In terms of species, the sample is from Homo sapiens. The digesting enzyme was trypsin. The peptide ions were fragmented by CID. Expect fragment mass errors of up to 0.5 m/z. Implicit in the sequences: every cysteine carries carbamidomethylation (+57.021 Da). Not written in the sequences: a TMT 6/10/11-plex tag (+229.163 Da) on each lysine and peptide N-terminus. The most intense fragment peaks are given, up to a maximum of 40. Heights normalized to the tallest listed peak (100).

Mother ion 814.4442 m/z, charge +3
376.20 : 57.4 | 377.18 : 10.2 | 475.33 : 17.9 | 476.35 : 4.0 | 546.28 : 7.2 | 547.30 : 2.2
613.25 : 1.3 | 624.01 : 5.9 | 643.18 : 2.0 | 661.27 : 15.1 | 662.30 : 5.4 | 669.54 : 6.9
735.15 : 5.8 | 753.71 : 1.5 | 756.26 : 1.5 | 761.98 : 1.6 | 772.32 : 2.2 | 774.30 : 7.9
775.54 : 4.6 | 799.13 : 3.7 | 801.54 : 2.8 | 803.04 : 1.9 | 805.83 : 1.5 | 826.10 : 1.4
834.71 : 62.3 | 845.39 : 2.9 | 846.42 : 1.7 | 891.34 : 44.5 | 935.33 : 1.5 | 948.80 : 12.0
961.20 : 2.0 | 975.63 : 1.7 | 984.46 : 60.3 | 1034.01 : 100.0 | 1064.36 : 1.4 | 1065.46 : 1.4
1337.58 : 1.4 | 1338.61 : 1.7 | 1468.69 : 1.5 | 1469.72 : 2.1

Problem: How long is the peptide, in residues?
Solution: The peptide is 17 residues long.

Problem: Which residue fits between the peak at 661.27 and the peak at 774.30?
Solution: With a residue mass of 113.08, leucine or isoleucine (L/I) matches the gap of 113.03.

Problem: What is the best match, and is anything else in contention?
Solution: LVQTTYECLMQAIDAVK
Match confidence: very high, 99%
Alternative assignments: none in contention

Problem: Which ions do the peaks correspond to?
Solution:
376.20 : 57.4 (y1) | 377.18 : 10.2 (y1 M+1) | 475.33 : 17.9 (y2) | 476.35 : 4.0 (y2 M+1) | 546.28 : 7.2 (y3) | 547.30 : 2.2 (y3 M+1)
613.25 : 1.3 (none) | 624.01 : 5.9 (none) | 643.18 : 2.0 (y4-H2O) | 661.27 : 15.1 (y4) | 662.30 : 5.4 (y4 M+1) | 669.54 : 6.9 (b9 2+)
735.15 : 5.8 (none) | 753.71 : 1.5 (none) | 756.26 : 1.5 (none) | 761.98 : 1.6 (none) | 772.32 : 2.2 (b5) | 774.30 : 7.9 (y5)
775.54 : 4.6 (none) | 799.13 : 3.7 (b11 2+) | 801.54 : 2.8 (none) | 803.04 : 1.9 (none) | 805.83 : 1.5 (none) | 826.10 : 1.4 (none)
834.71 : 62.3 (b12 2+) | 845.39 : 2.9 (y6) | 846.42 : 1.7 (y6 M+1) | 891.34 : 44.5 (b13 2+) | 935.33 : 1.5 (none) | 948.80 : 12.0 (b14 2+)
961.20 : 2.0 (none) | 975.63 : 1.7 (none) | 984.46 : 60.3 (b15 2+) | 1034.01 : 100.0 (b16 2+) | 1064.36 : 1.4 (none) | 1065.46 : 1.4 (none)
1337.58 : 1.4 (b9) | 1338.61 : 1.7 (none) | 1468.69 : 1.5 (b10) | 1469.72 : 2.1 (none)